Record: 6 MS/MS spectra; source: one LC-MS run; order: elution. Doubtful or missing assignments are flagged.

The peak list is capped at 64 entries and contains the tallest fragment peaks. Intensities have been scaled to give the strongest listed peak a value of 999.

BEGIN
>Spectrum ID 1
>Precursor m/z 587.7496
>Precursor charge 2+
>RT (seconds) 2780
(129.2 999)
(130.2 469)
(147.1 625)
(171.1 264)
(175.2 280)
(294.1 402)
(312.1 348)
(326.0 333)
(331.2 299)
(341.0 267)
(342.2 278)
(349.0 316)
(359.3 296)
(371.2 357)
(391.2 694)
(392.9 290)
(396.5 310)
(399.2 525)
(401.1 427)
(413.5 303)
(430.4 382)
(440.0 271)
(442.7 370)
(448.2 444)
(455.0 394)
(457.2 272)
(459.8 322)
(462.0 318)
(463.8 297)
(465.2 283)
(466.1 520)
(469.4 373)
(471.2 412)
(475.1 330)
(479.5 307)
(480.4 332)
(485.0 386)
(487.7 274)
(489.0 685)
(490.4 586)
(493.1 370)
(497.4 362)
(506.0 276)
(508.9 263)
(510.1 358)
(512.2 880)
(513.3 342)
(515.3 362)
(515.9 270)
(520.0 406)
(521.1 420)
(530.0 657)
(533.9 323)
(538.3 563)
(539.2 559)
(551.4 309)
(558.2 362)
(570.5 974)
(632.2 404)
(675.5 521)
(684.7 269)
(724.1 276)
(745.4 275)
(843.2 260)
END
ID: QSLSNSS[Phospho]PM[Oxidation]K (very likely); QSLSNS[Phospho]SPM[Oxidation]K (long shot)
Monoisotopic mass: 1173.4737 Da; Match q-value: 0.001; Observed mass: 1173.485 Da; Stretches of unproven order: Q1-S2, L3-S6
Identified fragments, assuming the first:
y1: 147.1
y2: 294.1
y6-H3PO4²⁺: 331.2
y3: 391.2
y8²⁺: 480.4
y4: 558.2

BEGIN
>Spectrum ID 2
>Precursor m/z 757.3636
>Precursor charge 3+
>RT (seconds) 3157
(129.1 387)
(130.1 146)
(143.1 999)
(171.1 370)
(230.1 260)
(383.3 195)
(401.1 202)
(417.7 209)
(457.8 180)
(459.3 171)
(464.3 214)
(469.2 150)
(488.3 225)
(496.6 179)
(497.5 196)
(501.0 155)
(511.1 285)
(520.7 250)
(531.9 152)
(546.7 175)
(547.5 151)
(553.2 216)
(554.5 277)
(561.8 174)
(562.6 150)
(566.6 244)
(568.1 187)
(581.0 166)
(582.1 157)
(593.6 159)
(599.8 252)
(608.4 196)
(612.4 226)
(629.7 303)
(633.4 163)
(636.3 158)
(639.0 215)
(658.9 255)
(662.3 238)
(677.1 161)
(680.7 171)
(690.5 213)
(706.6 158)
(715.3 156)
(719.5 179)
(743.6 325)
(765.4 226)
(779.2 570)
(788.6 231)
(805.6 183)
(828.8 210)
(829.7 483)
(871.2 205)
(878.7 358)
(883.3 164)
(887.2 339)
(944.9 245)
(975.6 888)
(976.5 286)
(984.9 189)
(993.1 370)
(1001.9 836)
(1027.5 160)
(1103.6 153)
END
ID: AVDNDTAGS[Phospho]AGKKPLATESTEK (very likely); AVDNDT[Phospho]AGSAGKKPLATESTEK (long shot)
Monoisotopic mass: 2269.0475 Da; Observed mass: 2269.069 Da; Stretches of unproven order: A1-V2, N4-S9, A10-K12, P14-L15, A16-E18, S19-K22
Identified fragments, assuming the first:
y1-H2O: 129.1
a2: 143.1
b2: 171.1
b4-NH3 or y7²⁺: 383.3
y4: 464.3
y9²⁺: 488.3
y13²⁺: 680.7
y15-H3PO4²⁺: 743.6
y7: 765.4
y16-H3PO4²⁺: 779.2
y17-H3PO4²⁺: 829.7
y17²⁺ or y8: 878.7
y18-H3PO4²⁺: 887.2
y9: 975.6
y9 13C: 976.5
y19²⁺: 993.1
y10: 1103.6

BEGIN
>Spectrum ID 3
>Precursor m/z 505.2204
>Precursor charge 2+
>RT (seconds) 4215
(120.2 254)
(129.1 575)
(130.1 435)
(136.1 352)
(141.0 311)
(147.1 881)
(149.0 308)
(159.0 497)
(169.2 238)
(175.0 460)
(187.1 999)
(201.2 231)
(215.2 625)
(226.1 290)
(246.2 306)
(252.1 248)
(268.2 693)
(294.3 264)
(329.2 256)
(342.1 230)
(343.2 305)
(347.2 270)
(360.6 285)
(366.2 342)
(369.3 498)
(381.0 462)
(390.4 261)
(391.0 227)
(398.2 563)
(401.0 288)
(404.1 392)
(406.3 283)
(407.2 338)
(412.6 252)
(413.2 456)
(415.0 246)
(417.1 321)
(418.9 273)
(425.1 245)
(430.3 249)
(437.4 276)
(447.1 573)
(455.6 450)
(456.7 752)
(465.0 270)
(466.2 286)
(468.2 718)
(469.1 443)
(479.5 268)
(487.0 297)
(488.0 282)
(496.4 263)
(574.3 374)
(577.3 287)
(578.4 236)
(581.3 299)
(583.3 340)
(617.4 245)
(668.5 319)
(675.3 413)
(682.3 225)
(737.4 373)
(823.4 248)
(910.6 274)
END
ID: SSS[Phospho]SISSFK (very likely); SSSS[Phospho]ISSFK (long shot)
Monoisotopic mass: 1008.4165 Da; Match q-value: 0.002; Observed mass: 1008.426 Da; Stretches of unproven order: F8-K9
Identified fragments, assuming the first:
imm(F): 120.2
y1-H2O: 129.1
y1 or a2: 147.1
b2: 175.0
y2: 294.3
b3: 342.1
y7-H3PO4²⁺: 369.3
y3: 381.0
precursor-H3PO4²⁺: 456.7
y4: 468.2
precursor-H2O²⁺: 496.4
y5: 581.3
y6: 668.5
y7-H3PO4: 737.4

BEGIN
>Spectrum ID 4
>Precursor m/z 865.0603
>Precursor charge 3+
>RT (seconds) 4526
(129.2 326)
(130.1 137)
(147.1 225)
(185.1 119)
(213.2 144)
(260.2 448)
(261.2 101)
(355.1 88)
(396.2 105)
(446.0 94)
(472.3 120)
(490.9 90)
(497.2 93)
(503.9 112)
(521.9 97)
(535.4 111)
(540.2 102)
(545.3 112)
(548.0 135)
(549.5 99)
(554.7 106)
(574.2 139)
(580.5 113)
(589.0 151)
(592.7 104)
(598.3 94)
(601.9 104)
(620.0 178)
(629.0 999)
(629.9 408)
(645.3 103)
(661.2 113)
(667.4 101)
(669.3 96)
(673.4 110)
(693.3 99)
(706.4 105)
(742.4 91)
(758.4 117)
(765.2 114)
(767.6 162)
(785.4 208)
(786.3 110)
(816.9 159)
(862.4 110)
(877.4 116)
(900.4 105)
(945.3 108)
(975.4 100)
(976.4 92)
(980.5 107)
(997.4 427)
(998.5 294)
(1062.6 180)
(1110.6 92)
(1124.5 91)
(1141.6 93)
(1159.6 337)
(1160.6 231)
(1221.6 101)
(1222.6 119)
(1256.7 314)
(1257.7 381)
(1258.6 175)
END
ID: IKS[Phospho]STSVQSSAT[Phospho]PPSNTSSNPDIK (long shot); IKSS[Phospho]TSVQSSAT[Phospho]PPSNTSSNPDIK (long shot); IKS[Phospho]STS[Phospho]VQSSATPPSNTSSNPDIK (long shot); IKSS[Phospho]TS[Phospho]VQSSATPPSNTSSNPDIK (long shot)
Observed mass: 2592.159 Da
Identified fragments, assuming the first:
y1-H2O: 129.2
y1: 147.1
y2: 260.2
y4: 472.3
y11²⁺: 580.5
y12²⁺: 629.0
b12²⁺ or b13-H3PO4²⁺: 669.3
y6: 673.4
y9: 975.4
b9-H2O: 980.5
y10: 1062.6
y11-H2O: 1141.6
y11: 1159.6
y11 13C: 1160.6
y12: 1256.7

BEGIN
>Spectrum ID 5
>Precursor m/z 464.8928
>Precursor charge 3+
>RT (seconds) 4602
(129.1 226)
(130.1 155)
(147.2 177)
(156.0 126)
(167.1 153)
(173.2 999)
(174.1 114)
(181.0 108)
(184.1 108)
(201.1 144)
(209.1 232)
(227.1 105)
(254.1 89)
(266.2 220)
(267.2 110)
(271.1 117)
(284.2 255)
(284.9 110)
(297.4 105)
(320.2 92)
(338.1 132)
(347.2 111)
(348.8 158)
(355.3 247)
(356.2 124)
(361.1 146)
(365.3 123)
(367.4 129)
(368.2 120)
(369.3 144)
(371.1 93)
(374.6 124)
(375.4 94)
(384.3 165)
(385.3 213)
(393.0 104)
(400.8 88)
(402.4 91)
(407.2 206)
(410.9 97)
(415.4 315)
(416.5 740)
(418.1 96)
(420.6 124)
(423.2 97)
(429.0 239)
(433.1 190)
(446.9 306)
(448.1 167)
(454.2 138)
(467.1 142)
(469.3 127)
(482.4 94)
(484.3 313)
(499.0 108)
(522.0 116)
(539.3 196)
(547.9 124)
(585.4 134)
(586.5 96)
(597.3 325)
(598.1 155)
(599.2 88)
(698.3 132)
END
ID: SISNS[Phospho]NLLEAHK (very likely); SIS[Phospho]NSNLLEAHK (long shot)
Monoisotopic mass: 1391.6446 Da; Observed mass: 1391.657 Da; Stretches of unproven order: S1-I2, S3-L7
Identified fragments, assuming the first:
y1-H2O: 129.1
y1: 147.2
a2: 173.2
b2: 201.1
y2-H2O: 266.2
y2: 284.2
y3: 355.3
b4-H2O: 384.3
y4: 484.3
y5: 597.3
y5 13C: 598.1
b7-H3PO4: 698.3

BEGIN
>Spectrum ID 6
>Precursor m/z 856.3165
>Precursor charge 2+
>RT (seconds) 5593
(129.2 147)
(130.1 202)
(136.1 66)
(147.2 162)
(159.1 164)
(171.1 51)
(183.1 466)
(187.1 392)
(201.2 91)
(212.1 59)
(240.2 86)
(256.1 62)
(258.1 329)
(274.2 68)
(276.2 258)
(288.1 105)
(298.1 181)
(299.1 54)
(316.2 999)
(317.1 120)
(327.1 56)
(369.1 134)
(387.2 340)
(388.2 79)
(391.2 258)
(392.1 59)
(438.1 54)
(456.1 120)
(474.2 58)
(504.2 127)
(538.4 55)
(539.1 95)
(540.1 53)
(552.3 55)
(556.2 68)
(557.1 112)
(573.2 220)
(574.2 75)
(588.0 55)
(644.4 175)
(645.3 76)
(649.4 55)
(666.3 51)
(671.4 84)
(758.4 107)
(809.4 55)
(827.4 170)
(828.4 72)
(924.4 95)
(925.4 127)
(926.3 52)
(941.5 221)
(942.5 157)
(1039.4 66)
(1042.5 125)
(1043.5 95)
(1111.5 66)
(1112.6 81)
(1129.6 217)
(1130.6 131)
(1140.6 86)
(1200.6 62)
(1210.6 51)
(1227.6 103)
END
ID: [Acetyl]-SADASTNS[Phospho]NAS[Phospho]LDEK (very likely); [Acetyl]-SADAST[Phospho]NSNAS[Phospho]LDEK (long shot)
Monoisotopic mass: 1710.6023 Da; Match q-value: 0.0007; Observed mass: 1710.618 Da; Stretches of unproven order: T6-A10
Identified fragments, assuming the first:
y1-H2O: 129.2
b1: 130.1
y1: 147.2
b2-H2O: 183.1
b2: 201.2
y2-H2O: 258.1
y2: 276.2
a3: 288.1
b3-H2O: 298.1
b3: 316.2
b4-H2O: 369.1
b4: 387.2
b4 13C: 388.2
y3: 391.2
y3 13C: 392.1
b5-H2O: 456.1
b5: 474.2
y4: 504.2
b6-H2O: 557.1
y5-H3PO4: 573.2
y5-H3PO4 13C: 574.2
y6-H3PO4: 644.4
y6-H3PO4 13C: 645.3
y5: 671.4
b8-H3PO4 or y7-H3PO4: 758.4
y8-H3PO4: 925.4
y8-H3PO4 13C: 926.3
y9-H3PO4: 1039.4
y10-H3PO4: 1140.6
y11-H3PO4: 1227.6

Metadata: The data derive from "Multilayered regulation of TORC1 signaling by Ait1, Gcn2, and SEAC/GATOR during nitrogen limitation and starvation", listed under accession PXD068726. The sample under study is from Saccharomyces cerevisiae. Proteins were digested with trypsin. Acquisition instrument: Orbitrap Fusion Lumos. Expect fragment mass errors of up to 0.5 m/z.